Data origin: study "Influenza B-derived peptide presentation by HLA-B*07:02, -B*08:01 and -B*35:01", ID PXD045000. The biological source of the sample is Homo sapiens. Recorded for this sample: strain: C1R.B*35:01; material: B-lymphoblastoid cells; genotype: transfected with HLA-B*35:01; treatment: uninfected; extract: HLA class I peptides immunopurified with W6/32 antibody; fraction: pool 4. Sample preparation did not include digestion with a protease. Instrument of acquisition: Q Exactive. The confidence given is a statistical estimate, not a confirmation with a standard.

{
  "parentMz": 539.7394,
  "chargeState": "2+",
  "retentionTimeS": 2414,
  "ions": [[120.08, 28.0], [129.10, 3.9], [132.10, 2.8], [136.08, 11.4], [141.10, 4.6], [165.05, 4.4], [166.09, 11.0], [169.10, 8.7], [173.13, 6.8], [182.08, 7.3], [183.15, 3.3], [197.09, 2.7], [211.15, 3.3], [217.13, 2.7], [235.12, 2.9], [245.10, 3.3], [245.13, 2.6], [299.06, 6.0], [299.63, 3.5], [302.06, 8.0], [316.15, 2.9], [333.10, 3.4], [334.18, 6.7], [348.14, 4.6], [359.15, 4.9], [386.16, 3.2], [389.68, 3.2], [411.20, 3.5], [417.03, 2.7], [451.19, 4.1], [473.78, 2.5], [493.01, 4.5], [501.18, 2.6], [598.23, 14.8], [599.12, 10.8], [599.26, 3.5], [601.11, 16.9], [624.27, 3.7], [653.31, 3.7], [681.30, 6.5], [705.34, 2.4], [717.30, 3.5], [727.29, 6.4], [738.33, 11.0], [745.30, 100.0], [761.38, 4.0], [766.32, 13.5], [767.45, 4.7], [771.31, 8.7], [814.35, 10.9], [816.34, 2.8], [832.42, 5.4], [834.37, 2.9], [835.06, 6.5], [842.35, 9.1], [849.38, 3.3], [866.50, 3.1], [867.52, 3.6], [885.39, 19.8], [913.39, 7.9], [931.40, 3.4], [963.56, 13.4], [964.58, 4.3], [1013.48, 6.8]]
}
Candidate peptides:
1. FPTHDM[Oxidation]PAF (prob. 99%)
PTMs: oxidation on M6
Calculated mass: 1077.4590 Da
Precursor mass error: +4.9 ppm
Backbone bonds with an ion: 6 of 8
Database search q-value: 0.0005
Precursor neutral mass: 1077.464 Da
Peak labels: [(166.09, "y1"), (217.13, "a2"), (245.13, "b2"), (299.63, "b5++"), (334.18, "y3"), (451.19, "internal-PTHD"), (501.18, "internal-THDM[Oxidation]"), (681.30, "b6-CH4SO"), (717.30, "a6"), (727.29, "b6-H2O"), (745.30, "b6"), (814.35, "a7"), (816.34, "y7-H2O"), (842.35, "b7"), (885.39, "a8"), (913.39, "b8"), (931.40, "y8")]